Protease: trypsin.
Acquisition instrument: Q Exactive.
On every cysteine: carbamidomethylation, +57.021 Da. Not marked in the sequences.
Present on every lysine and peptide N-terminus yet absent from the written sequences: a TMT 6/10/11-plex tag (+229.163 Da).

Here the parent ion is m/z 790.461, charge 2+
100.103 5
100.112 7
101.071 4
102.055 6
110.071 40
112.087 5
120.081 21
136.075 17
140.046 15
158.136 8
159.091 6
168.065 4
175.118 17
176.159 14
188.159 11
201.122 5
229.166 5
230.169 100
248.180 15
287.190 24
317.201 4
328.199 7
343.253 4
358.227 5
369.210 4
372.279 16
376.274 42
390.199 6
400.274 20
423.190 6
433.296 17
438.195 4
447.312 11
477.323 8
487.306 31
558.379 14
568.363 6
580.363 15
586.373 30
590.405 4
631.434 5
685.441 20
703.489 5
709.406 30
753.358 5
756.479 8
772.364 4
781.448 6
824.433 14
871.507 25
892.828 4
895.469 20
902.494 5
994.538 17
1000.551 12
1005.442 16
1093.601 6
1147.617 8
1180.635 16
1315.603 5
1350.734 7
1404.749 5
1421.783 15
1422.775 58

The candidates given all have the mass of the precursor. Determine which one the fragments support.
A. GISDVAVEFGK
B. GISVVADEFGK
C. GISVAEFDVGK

B (GISVVADEFGK).

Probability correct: 0.99
Explained peaks: tag ion (230.17) | y(1) (376.27) | b(3) (487.31) | y(4) (709.41) | b(4) (586.37) | b(7) (871.51) | b(1) (287.19) | Imm-F (120.08) | b(2) (400.27) | b(5) (685.44) | y(6) (895.47) | y(7) (994.54) | y(2) (433.30) | y(9) (1180.64) | a(2) (372.28) | y(3) (580.36) | a(4) (558.38) | y(5) (824.43) | b(8) (1000.55) | b(6) (756.48) | b(9) (1147.62) | b(4)-18 (568.36) | parent-18^2+ (781.45) | Imm-E (102.06) | y(8) (1093.60) | internal IS (201.12)